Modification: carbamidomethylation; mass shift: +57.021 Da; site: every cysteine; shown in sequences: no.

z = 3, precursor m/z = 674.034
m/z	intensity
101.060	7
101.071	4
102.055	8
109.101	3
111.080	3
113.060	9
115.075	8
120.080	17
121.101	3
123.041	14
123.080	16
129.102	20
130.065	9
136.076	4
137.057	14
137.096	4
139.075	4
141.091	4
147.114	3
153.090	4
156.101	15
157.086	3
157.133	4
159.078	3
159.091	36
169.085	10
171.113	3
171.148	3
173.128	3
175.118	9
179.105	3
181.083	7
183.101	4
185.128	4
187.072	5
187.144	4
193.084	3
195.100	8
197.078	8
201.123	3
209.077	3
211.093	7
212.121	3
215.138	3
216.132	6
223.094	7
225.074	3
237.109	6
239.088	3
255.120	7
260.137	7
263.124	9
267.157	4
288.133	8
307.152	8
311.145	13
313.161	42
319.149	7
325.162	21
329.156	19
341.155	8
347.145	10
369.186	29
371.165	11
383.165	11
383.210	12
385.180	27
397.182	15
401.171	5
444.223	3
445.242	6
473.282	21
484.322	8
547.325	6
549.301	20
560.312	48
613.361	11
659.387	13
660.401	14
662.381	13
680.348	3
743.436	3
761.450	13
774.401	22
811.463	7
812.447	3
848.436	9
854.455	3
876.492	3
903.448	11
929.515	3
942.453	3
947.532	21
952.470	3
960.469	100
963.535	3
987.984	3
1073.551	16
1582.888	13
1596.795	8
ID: SKFALITWIGEDVSGLQR
Posterior probability: 99%
Modified residues: none; Chemical formula: C92H146N24O27; Calculated monoisotopic mass: 2019.0789 Da; Explained intensity: 36%; From protein: Coactosin-like protein (Cotl1, Q9CQI6); Location: 74-91; Taxon: Mus musculus; Precursor neutral mass: 2019.080 Da; Order taken from the database: S1-K2, F3-L5, G15-Q17
Ions assigned:
| m/z | ion |
|---|---|
| 101.071 | Imm-Q |
| 102.055 | Imm-E |
| 120.080 | Imm-F |
| 159.091 | Imm-W |
| 175.118 | y1 |
| 216.132 | b2 |
| 473.282 | y4 |
| 547.325 | b5 |
| 560.312 | y5 |
| 659.387 | y6 |
| 660.401 | b6 |
| 743.436 | b7-H2O |
| 761.450 | b7 |
| 774.401 | y7 |
| 903.448 | y8 |
| 929.515 | b8-H2O |
| 942.453 | y9-H2O |
| 947.532 | b8 |
| 960.469 | y9 |
| 1073.551 | y10 |

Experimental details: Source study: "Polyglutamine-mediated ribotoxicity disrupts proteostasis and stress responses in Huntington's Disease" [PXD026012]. Organisms in this study: Homo sapiens and Mus musculus. Sample details: method: HCD, Orbitrap MS/MS peak list (MaxQuant). Proteins were proteolysed with trypsin. Peaks come from MaxQuant's processed lists, in which most multiply charged fragments are given as 1+.